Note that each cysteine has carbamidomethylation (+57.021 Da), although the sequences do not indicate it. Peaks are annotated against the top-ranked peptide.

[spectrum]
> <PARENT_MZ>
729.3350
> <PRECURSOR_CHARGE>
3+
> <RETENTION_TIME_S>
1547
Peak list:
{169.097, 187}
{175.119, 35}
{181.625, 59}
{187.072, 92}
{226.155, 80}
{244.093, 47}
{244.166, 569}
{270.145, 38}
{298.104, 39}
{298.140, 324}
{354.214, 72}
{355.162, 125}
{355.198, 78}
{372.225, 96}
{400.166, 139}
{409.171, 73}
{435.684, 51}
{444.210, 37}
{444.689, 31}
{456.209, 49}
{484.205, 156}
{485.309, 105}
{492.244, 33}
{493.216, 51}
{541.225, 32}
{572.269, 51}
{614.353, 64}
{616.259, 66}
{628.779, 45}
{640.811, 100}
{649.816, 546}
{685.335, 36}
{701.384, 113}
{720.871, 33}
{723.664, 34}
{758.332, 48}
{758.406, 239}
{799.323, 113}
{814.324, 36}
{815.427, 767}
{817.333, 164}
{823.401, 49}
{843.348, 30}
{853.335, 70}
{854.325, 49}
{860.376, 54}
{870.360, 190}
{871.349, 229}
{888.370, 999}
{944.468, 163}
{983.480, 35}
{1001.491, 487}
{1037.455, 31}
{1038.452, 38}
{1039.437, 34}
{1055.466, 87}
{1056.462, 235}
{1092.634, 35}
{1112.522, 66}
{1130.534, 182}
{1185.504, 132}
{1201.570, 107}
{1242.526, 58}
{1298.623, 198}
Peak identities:
  244.166 y2
  372.225 y3
  485.309 y4
  614.353 y5
  701.384 y6
  758.406 y7
  815.427 y8
  944.468 y9
  1001.491 y10
  1130.534 y11
  1201.570 y12
  1298.623 y13
  649.816 y13++
  685.335 y14++
  616.259 b5
  817.333 b7
  409.171 b7++
  888.370 b8
  444.689 b8++
  493.216 b9++
  1056.462 b10
  1185.504 b11
  1242.526 b12
  226.155 y2-H2O
  354.214 y3-H2O
  355.198 y3-NH3
  983.480 y10-H2O
  492.244 y10-H2O++
  1112.522 y11-H2O
  640.811 y13-H2O++
  355.162 b3-H2O
  799.323 b7-H2O
  400.166 b7-H2O++
  870.360 b8-H2O
  871.349 b8-NH3
  435.684 b8-H2O++
  1038.452 b10-H2O
  1039.437 b10-NH3
  860.376 a8
  723.664 precursor-NH3+++
  169.097 internal-AP
  187.072 internal-EG
  244.093 internal-EN
  298.140 internal-PAE
  484.205 internal-PAEGE
  541.225 internal-PAEGEG
Possible sequences:
1. KDENENSAPAEGEGGSELQPK	very high
Molecular formula: C88H140N26O39 | Mass error: +2.8 ppm | Share of listed intensity explained: 90% | Precursor neutral mass: 2184.983 Da

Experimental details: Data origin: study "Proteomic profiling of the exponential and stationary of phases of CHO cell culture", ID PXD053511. Sample organism: Cricetulus griseus. A non-antibody-producing CHO-K1GS cell line was grown in shake flasks to compare the proteome of exponential and stationary growth phases. Cells were harvested at 96 h (exponential, n = 4 flasks) and at 168 h (stationary, n = 4 flasks) after seeding. Sample details: strain: CHO-K1GS (non-antibody producing); material: cell pellet; medium: CD FortiCHO with 4 mM L-glutamine; treatment: cycloheximide before harvest; dose: 100 µg/ml for 5 min; time: 96 h (exponential phase). Cleavage enzyme: trypsin. These are HCD spectra acquired on Orbitrap Eclipse.